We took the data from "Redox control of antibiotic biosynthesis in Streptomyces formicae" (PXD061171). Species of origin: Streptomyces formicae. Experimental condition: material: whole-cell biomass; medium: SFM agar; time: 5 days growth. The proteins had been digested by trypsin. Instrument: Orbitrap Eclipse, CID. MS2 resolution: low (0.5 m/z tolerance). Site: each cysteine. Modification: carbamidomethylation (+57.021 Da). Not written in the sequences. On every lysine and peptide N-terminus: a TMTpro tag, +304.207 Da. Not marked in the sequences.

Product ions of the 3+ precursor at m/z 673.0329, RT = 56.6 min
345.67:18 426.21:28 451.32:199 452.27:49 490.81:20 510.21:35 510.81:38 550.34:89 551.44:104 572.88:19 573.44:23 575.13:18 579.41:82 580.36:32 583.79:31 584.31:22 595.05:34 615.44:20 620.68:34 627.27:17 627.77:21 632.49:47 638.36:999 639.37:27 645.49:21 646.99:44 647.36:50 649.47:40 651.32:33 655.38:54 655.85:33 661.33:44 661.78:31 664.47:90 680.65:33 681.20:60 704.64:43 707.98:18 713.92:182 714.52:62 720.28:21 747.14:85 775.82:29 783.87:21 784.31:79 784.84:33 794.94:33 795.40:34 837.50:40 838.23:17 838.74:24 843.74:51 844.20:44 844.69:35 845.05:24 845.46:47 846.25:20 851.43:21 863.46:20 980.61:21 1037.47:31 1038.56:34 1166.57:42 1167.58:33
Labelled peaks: 451.32 [y(1) +K], 579.41 [y(2) +Q], 851.43 [y(5) +SGQ], 980.61 [y(6) +E], 664.47 [y(9)++ +FTV], 837.50 [b(5)], 1037.47 [b(7) +TV], 1166.57 [b(8) +E], 452.27 [y(1) iso1], 580.36 [y(2) iso1], 1167.58 [b(8) iso1]
Proposed sequence: QAADFTVESGQQK [very strong]
PTMs: only the fixed ones
Monoisotopic mass: 2016.0773 Da
Explained intensity: 17%
Backbone bonds with an ion: 6 of 12
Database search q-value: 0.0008
Organism: Streptomyces formicae
Observed mass: 2016.077 Da
Order not shown by the fragments: Q1-D4, T6-V7, S9-Q11